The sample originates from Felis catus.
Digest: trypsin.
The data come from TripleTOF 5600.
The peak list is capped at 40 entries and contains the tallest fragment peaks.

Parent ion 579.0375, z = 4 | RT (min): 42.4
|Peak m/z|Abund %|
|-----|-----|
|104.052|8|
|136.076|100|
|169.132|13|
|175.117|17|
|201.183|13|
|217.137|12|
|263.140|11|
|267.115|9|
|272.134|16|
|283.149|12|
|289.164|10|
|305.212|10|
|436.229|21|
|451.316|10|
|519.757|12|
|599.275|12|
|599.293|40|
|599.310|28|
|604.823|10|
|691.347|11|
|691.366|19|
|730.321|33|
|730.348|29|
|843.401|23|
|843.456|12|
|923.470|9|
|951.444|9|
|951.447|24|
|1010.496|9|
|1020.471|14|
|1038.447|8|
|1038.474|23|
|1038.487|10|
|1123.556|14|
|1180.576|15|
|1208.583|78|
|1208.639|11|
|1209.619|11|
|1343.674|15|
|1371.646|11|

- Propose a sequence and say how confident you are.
  [+304.2054]-RDDMESLGYVLMYFNR - 0.99

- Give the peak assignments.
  {"M immonium": 104.052, "Y immonium": 136.076, "y1": 175.117, "int. YV": 263.140, "y2-NH3": 272.134, "y2": 289.164, "tag ion": 305.212, "y3": 436.229, "y4": 599.293, "b3": 691.366, "y5": 730.321, "y6": 843.401, "b5": 951.447, "b6-H2O": 1020.471, "b6": 1038.487, "b8": 1208.583, "b9": 1371.646}

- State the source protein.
  non-specific serine/threonine protein kinase (CSNK1A1, A0ABI7Z8I3), residues 229 to 244.

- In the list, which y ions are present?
  y1, y2, y3, y4, y5 and y6.

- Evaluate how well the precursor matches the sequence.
  The calculated m/z comes out at 579.0382, for an error of -1.2 ppm.

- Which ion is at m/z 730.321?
  The m/z 730.321 peak is y5, meaning the last 5 residues (MYFNR), charge 1+.